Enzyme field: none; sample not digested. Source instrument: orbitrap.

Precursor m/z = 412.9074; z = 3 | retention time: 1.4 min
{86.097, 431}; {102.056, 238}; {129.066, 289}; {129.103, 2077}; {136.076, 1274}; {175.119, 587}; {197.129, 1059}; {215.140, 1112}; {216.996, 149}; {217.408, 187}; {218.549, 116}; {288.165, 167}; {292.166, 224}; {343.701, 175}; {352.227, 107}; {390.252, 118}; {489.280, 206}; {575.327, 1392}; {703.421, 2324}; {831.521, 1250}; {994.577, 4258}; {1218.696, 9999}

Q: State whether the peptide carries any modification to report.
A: None to report.

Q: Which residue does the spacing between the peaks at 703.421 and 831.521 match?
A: It works out to 128.100, which fits lysine (K) (residue mass 128.095).

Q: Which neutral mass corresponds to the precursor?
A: 1235.700 Da, from (m/z − 1.00728) × 3.

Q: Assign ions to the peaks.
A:
86.097  immonium L/I
102.056  a1
136.076  immonium Y
175.119  y1
215.140  a2
288.165  y5++
292.166  int(YK)
343.701  y6-NH3++
390.252  y3
489.280  y8-NH3++
575.327  y5
703.421  y6
831.521  y7
994.577  y8

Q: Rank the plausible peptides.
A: EIYKKGQSKR
Conf.: 0.99
Other candidates: nothing close

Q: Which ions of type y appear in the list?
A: y1, y3, y5, y6, y7 and y8.

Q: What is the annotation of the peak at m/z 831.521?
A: That's y7 at m/z 831.521, in other words the last 7 residues (KKGQSKR), charge 1+.

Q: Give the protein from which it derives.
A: Nucleolar GTP-binding protein 2 (GNL2, Q13823), residues 196 to 205.

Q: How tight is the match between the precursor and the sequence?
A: Expected m/z 412.9068; deviation +1.4 ppm.